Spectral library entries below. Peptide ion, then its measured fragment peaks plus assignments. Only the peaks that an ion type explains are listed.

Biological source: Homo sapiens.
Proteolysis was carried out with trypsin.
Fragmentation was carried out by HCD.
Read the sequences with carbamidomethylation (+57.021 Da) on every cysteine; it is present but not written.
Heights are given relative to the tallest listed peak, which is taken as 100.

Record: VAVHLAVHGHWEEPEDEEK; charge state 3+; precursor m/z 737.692
(110.073,100) (imm(H))
(171.115,78) (b2)
(746.330,78) (y6)
(129.104,56) (y1-18)
(143.120,53) (a2)
(147.115,51) (y1)
(903.424,42) (y15^2 13C)
(407.245,42) (b4)
(276.159,37) (y2)
(1190.499,37) (y9)
(520.330,36) (b5)
(237.137,34) (int VH)
(902.919,33) (y15^2)
(130.088,33) (y1-17)
(1004.411,32) (y8)
(258.147,31) (y2-18)
(387.192,30) (y3-18)
(971.450,29) (y16^2)
(846.377,27) (y14^2)
(159.093,27) (imm(W))
(875.377,26) (y7)
(421.262,25) (int AVHL)
(251.153,23) (int HL)
(591.369,23) (b6)
(647.969,22) (y16^3)
(322.191,21) (int HLA)
(379.250,20) (a4)
(511.295,20) (b10^2)
(405.204,19) (y3)
(520.234,18) (y4)
(1384.577,18) (y11)
(884.517,17) (b9)
(600.223,17) (int PEDEE)
(668.855,15) (b12^2)
(733.379,15) (b13^2)
(223.158,15) (int HL-28)
(195.090,15) (int HG)
(857.369,14) (y7-18)
(471.179,14) (int EPED)
(690.440,13) (b7)
(209.142,13) (int VH-28)
(827.494,12) (b8)
(342.133,12) (int PED)
(308.174,7) (int AVH)
(761.324,6) (y12^2)
(227.105,6) (int EP)
(350.224,6) (int VHL)
Match confidence: very strong, 99%